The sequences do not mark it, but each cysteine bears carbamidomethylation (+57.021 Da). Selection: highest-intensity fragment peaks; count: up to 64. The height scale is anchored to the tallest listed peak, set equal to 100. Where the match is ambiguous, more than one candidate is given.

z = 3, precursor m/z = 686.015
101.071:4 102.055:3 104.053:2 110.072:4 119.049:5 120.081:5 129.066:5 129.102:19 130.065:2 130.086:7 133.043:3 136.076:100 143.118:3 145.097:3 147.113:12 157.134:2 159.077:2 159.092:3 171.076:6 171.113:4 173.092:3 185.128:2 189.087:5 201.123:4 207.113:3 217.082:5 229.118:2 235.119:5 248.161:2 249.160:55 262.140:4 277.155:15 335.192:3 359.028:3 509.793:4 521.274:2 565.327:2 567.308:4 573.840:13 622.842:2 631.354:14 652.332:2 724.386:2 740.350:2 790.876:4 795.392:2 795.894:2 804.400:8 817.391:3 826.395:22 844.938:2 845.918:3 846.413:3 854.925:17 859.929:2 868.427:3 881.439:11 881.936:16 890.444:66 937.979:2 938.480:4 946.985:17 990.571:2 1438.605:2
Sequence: YLATCADDRTVRIWSTK (prob. 0.99)
PTMs: only the fixed ones
Chemical formula: C89H142N26O28S
Theoretical neutral mass: 2055.0208 Da
Share of listed intensity explained: 79%
Backbone bonds with an ion: 12 of 16
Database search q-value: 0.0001
From protein: Transducin beta-like protein 2 (Tbl2, Q9R099)
Protein positions: 100-116
Ions assigned: 129.10 (y1-H2O), 130.09 (y1-NH3), 133.04 (imm C(cam)), 136.08 (imm Y), 145.10 (internal AT-CO), 147.11 (y1), 157.13 (internal LA-CO), 171.08 (internal ST-H2O), 173.09 (internal AT), 185.13 (internal LA), 189.09 (internal ST), 201.12 (internal TV), 248.16 (y2), 249.16 (a2), 277.16 (b2), 335.19 (y3), 521.27 (y4), 565.33 (y9-NH3²⁺), 573.84 (y9²⁺), 622.84 (y10-NH3²⁺), 631.35 (y10²⁺), 724.39 (y12²⁺), 795.39 (y13-H2O²⁺), 795.89 (y13-NH3²⁺), 804.40 (y13²⁺), 845.92 (y14-H2O²⁺), 846.41 (y14-NH3²⁺), 854.93 (y14²⁺), 881.44 (y15-H2O²⁺), 881.94 (y15-NH3²⁺), 890.44 (y15²⁺), 937.98 (y16-H2O²⁺), 938.48 (y16-NH3²⁺), 946.99 (y16²⁺), 990.57 (y8)

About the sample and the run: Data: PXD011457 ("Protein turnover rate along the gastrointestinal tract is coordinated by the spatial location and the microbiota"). The sample material stems from Mus musculus. Cleaved with trypsin. Precursor fragmentation: HCD.